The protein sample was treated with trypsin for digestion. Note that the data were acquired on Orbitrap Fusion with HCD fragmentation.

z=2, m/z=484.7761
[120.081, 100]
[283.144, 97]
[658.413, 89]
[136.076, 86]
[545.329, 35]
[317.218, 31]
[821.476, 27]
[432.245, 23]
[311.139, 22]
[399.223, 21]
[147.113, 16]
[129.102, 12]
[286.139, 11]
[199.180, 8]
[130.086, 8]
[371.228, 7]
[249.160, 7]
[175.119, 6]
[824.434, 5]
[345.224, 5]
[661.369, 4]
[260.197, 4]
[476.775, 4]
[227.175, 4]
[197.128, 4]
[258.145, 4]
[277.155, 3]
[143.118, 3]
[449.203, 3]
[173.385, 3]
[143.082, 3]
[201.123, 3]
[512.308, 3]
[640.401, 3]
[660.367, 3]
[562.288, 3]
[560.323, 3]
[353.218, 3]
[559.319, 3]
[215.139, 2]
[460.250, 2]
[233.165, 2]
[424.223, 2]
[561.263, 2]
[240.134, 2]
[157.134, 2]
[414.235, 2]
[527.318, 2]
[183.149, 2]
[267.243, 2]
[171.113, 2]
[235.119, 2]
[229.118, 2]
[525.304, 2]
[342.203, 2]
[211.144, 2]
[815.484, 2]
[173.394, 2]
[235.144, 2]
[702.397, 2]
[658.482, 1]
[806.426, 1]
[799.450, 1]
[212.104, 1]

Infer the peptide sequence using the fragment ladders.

Given a precursor m/z of 484.7761 and a charge of 2+, the neutral mass equals 967.538 Da.

Reading the y ions from the C-terminus, with water plus a proton (19.018) as the start:
y1 147.113: +128.095 = K
y2 260.197: +113.084 = L/I
y3 317.218: +57.021 = G
y4 432.245: +115.027 = D
y5 545.329: +113.084 = L/I
y6 658.413: +113.084 = L/I
y7 821.476: +163.063 = Y
Taking the last y ion from MH+ leaves 147.07 = F

b series | from N-terminus | start H+ (1.007):
b2 311.139: +310.132 = maybe F + Y; order not shown
b3 424.223: +113.084 = L/I

Sequence matched: FYIIDGIK (theoretical mass 967.538 Da). The ladders do not distinguish L from I.

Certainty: 0.99
Ions assigned: 120.081 -> F immonium; 129.102 -> y1-H2O; 130.086 -> y1-NH3; 136.076 -> Y immonium; 143.118 -> int. GI-CO; 147.113 -> y1; 171.113 -> int. GI; 199.180 -> int. II-CO; 201.123 -> int. ID-CO; 227.175 -> int. II; 229.118 -> int. ID; 249.160 -> int. YI-CO; 260.197 -> y2; 277.155 -> int. YI; 283.144 -> a2; 286.139 -> int. IDG; 311.139 -> b2; 317.218 -> y3; 342.203 -> int. IID; 399.223 -> int. IIDG; 414.235 -> y4-H2O; 424.223 -> b3; 432.245 -> y4; 527.318 -> y5-H2O; 545.329 -> y5; 640.401 -> y6-H2O; 658.413 -> y6; 821.476 -> y7